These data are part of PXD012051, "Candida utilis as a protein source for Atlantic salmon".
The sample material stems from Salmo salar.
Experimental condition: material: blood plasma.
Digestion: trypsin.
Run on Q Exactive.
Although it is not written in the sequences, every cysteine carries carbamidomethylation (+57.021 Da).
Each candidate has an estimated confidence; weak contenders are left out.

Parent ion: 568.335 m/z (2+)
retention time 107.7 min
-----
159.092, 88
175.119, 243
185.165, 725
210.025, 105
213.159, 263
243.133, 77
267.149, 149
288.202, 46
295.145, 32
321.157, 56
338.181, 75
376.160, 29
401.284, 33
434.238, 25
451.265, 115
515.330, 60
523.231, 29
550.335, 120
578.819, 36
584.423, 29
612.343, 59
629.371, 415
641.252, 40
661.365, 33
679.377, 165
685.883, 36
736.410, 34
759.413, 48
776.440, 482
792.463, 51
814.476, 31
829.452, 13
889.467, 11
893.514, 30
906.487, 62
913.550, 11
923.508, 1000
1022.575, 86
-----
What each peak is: 923.51 [y7], 185.17 [a2], 776.44 [y6], 629.37 [y5], 213.16 [b2], 175.12 [y1], 267.15 [int. FF-CO], 1022.58 [y8], 906.49 [y7-NH3], 515.33 [y4], 612.34 [y5-NH3], 759.41 [y6-NH3], 288.20 [y2], 401.28 [y3], 295.15 [int. FF], 523.23 [int. FFNN], 376.16 [int. FNN]
Assignment: LVFFNNLLR (prob. 0.99)
Modifications: none; Monoisotopic mass: 1134.6550 Da; Share of listed intensity explained: 76%; Bonds covered: 8 of 8; Source protein: Carboxypeptidase N subunit 2 (zgc:153913, A0A1S3QZ02); Protein positions: 83-91; Observed mass: 1134.655 Da
Further peaks fit a co-eluting peptide: TSHEDAKESFMLTIEVLYR (4+, m/z 568.03): 338.18 [y2], 451.27 [y3], 550.34 [y4], 641.25 [b6], 679.38 [y5], 792.46 [y6], 893.51 [y7]